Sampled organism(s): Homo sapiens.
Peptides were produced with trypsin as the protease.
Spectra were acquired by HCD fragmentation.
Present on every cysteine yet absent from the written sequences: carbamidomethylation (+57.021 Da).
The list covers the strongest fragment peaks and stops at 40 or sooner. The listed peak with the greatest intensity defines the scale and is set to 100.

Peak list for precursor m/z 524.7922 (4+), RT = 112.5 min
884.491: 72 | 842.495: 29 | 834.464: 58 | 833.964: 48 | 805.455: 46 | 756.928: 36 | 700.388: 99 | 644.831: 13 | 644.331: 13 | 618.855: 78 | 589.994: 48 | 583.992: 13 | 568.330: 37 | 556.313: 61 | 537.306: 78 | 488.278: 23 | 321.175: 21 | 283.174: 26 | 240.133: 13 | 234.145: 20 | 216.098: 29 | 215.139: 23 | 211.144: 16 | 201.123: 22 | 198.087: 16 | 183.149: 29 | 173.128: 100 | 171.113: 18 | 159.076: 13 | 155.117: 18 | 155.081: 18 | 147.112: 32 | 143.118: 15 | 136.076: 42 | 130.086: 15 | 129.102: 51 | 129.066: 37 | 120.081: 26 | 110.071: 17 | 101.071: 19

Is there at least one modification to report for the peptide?
No.

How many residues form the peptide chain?
It contains 20 residues.

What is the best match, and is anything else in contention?
AGSITGPLYTHRPPITISSK (0.99)

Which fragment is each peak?
a2 (101.071) | immonium H (110.071) | b2 (129.066) | y1-H2O (129.102) | y1-NH3 (130.086) | immonium Y (136.076) | y1 (147.112) | int(GP) (155.081) | int(TG) (159.076) | int(SI-CO) (173.128) | int(PL-CO) (183.149) | b3-H2O (198.087) | int(SI) (201.123) | int(PL) (211.144) | int(IT) (215.139) | b3 (216.098) | y2 (234.145) | y3 (321.175) | y14+++ (537.306) | y15+++ (556.313) | y10++ (568.330) | y16+++ (589.994) | y11++ (618.855) | y12++ (700.388) | y13++ (756.928) | y14++ (805.455) | y15++ (833.964) | y15++ isotope (834.464) | y8 (842.495) | y16++ (884.491)

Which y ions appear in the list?
y1, y2, y3, y8, y10, y11, y12, y13, y14, y15 and y16.